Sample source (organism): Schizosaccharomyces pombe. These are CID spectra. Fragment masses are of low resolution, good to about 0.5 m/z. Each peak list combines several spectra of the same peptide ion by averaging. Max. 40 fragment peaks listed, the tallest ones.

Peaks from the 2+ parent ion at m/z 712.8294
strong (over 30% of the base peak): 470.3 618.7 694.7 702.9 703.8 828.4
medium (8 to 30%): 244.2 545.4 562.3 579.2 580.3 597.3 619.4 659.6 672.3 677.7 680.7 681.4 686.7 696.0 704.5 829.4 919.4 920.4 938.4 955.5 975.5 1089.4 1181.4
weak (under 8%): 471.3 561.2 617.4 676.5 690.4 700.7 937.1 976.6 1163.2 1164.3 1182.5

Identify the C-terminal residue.
Lysine, written K.

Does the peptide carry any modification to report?
Yes. To be listed: oxidation on M5.

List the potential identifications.
- STFNM(+15.99)PNFPEPK, 99%

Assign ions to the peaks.
828.4 is y7 | 703.8 is p-H2O^2 | 470.3 is y4 | 618.7 is y10^2 | 829.4 is y7 M+1 | 597.3 is b5 | 975.5 is y8 | 1181.4 is b10 | 244.2 is y2 | 1089.4 is y9 | 955.5 is b8 | 938.4 is b8-NH3 | 580.3 is b5-NH3 | 579.2 is b5-H2O | 545.4 is y9^2 | 617.4 is y5 | 1182.5 is b10 M+1 | 676.5 is b6-H2O | 471.3 is y4 M+1 | 976.6 is y8 M+1

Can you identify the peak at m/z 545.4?
m/z 545.4 is y9^2: the last 9 residues (NMPNFPEPK), charge 2+.

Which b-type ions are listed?
b5, b8 and b10.

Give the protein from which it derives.
Chromatin structure-remodeling complex subunit rsc4 (rsc4, Q09948), residues 370 to 381.

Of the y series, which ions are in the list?
y2, y4, y5, y7, y8, y9 and y10.